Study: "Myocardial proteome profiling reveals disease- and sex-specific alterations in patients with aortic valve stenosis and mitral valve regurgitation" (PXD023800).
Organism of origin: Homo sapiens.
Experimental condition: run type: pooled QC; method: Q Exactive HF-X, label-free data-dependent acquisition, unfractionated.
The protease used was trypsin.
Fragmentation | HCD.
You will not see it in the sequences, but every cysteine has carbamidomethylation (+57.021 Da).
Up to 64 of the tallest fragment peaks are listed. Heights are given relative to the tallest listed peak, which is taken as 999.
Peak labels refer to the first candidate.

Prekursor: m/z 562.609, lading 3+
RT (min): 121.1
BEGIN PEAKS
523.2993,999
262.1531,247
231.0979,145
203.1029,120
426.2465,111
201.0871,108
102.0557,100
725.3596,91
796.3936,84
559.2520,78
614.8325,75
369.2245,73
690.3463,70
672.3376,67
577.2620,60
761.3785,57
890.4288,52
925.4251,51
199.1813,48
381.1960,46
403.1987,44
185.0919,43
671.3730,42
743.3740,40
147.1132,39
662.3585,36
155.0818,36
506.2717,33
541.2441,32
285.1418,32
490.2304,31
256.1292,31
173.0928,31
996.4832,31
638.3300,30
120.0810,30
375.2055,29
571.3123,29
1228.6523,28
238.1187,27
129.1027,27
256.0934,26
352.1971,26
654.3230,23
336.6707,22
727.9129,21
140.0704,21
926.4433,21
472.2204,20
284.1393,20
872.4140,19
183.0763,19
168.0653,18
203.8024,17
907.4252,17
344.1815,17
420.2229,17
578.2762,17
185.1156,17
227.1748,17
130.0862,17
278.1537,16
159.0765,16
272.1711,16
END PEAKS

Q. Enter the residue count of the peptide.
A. Number of residues: 17.

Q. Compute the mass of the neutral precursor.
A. Subtract 1.00728 from the m/z and multiply the result by 3: 1684.805 Da.

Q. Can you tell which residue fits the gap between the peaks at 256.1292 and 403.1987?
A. They sit 147.0695 apart, and that matches phenylalanine (F) (residue mass 147.0684).

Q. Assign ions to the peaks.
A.
102.0557,E immonium
120.0810,F immonium
155.0818,internal PG
159.0765,internal SA
173.0928,internal AE-CO
183.0763,internal AE-H2O
185.0919,b2
185.1156,y3^2+
201.0871,internal AE
238.1187,b3-H2O
256.1292,b3
262.1531,y5^2+
272.1711,y2
352.1971,y3-NH3
369.2245,y3
375.2055,a4
403.1987,b4
426.2465,y4
472.2204,b5-H2O
490.2304,b5
506.2717,y5-NH3
523.2993,y5
559.2520,b6-H2O
577.2620,b6
638.3300,y6
672.3376,b7-H2O
690.3463,b7
725.3596,y7
743.3740,b8-H2O
761.3785,b8
796.3936,y8
872.4140,b9-H2O
890.4288,b9
907.4252,y9-H2O
996.4832,y10

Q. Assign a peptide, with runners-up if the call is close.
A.
  PSAFSSLAEASDPGPPR (confidence 0.99)